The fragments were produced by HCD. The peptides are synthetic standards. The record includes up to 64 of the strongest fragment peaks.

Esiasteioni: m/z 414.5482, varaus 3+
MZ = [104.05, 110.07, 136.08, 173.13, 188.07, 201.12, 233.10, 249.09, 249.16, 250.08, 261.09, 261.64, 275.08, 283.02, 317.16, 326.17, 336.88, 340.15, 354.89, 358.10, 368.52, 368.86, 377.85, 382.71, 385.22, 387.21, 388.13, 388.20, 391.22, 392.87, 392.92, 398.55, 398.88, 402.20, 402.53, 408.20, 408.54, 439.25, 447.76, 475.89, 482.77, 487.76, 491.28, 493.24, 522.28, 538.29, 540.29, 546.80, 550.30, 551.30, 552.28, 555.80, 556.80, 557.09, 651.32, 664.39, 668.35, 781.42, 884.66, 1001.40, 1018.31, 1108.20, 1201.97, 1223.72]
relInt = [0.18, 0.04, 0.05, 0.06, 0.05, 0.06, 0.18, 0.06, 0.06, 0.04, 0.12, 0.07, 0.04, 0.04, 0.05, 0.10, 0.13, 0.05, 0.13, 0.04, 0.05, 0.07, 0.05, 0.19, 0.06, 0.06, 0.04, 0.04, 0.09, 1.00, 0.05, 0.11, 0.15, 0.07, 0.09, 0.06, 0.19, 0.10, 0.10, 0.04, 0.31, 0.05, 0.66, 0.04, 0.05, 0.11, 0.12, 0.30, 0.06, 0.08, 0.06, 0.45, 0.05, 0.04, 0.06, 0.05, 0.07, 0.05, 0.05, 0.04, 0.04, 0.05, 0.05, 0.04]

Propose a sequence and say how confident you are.
MESLLQHLDR - 0.99

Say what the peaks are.
104.05: Imm-M, 110.07: Imm-H, 173.13: SL-CO internal, 201.12: SL internal, 233.10: a2, 261.09: b2, 261.64: y4-H2O(2+), 326.17: y5-NH3(2+), 382.71: y6-NH3(2+), 385.22: y3-H2O, 391.22: y6(2+), 439.25: y7-NH3(2+), 447.76: y7(2+), 482.77: y8-NH3(2+), 491.28: y8(2+), 522.28: y4-H2O, 540.29: y4, 546.80: y9-H2O(2+), 555.80: y9(2+), 651.32: y5-NH3, 668.35: y5